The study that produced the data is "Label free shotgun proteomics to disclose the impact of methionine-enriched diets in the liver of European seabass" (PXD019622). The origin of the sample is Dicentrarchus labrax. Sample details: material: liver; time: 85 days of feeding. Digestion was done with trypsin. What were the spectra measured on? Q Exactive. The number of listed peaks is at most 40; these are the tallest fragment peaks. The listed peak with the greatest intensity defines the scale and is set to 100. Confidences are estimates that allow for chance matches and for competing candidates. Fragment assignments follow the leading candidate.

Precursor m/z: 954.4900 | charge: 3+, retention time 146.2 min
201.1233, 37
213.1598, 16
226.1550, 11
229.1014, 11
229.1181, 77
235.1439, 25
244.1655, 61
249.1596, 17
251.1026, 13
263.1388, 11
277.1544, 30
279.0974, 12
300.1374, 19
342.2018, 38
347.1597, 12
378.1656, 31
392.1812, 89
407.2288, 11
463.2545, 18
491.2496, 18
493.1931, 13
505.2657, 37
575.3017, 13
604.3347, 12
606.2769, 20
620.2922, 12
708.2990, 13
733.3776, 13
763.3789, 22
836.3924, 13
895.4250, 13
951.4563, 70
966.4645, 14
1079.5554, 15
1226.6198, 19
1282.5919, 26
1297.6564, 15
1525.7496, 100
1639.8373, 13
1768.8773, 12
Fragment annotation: 244.1655 -> y2, 407.2288 -> y3, 951.4563 -> y8, 1079.5554 -> y9, 1226.6198 -> y10, 1297.6564 -> y11, 1525.7496 -> y13, 763.3789 -> y13^2, 229.1181 -> b2, 392.1812 -> b3, 491.2496 -> b4, 606.2769 -> b5, 226.1550 -> y2-H2O, 836.3924 -> y7-H2O, 201.1233 -> a2, 463.2545 -> a4, 213.1598 -> IV internal, 229.1014 -> PM internal, 235.1439 -> YV-CO internal, 249.1596 -> LY-CO internal, 251.1026 -> DY-CO internal, 263.1388 -> YV internal, 277.1544 -> LY internal, 279.0974 -> DY internal, 300.1374 -> PMA internal, 342.2018 -> IVE internal, 378.1656 -> DYV internal, 493.1931 -> DYVD internal, 505.2657 -> DLYI internal, 575.3017 -> PMAFK internal, 708.2990 -> PGNEFY internal
Candidates:
1. LDYVDLYIVELPMAFKPGNEFYPK (prob. 90%)
Mods: none
Formula: C138H201N27O37S
Mass error: +2.9 ppm
Explained intensity: 88%
Bonds covered: 11 of 23
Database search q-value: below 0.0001
Source protein: NADP-dependent oxidoreductase domain-containing protein (LOC127353522, A0A8C4NWF5)
Residues: 111-134
Protein's organism: Dicentrarchus labrax
Stretches of unproven order: L1-D2, L6-L11, P12-M13, P17-F21, P23-K24